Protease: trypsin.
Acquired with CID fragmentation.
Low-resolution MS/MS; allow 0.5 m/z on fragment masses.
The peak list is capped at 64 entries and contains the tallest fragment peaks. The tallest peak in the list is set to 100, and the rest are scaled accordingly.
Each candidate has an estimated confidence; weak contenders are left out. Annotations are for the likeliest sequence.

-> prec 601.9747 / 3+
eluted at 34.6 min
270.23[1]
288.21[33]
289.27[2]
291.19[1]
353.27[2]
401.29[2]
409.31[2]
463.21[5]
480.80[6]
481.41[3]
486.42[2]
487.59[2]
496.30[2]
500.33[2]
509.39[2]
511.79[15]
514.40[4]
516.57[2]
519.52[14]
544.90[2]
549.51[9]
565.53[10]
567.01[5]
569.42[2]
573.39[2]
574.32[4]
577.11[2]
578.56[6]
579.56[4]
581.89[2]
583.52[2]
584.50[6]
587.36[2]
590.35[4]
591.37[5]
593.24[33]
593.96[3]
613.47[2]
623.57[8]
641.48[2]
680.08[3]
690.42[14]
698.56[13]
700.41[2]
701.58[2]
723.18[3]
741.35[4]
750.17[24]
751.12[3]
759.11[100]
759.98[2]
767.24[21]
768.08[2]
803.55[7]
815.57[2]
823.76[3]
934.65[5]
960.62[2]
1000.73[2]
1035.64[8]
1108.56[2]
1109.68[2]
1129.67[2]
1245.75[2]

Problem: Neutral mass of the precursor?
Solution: A neutral mass of 1802.902 Da follows from (m/z − 1.00728) × 3.

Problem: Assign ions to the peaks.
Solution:
| m/z | ion |
|---|---|
| 288.21 | y2 +IR |
| 519.52 | y8^2 |
| 698.56 | y11^2 +NED |
| 511.79 | y12^3 +H |
| 823.76 | y13^2 +L |
| 549.51 | y13^3 |
| 409.31 | b4 |
| 565.53 | b10^2 |
| 1245.75 | b11 +D |
| 623.57 | b11^2 |
| 759.11 | b13^2 +RD |
| 767.24 | b7 or y12^2 |

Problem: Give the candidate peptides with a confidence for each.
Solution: ASLHNEDLIHDRDIR
ID confidence: 99%
Alternatives: n/a

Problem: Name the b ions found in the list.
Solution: b4, b10, b11 and b13.

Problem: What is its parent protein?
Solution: DNA ligase (ligA, A6QID2), residues 349 to 363.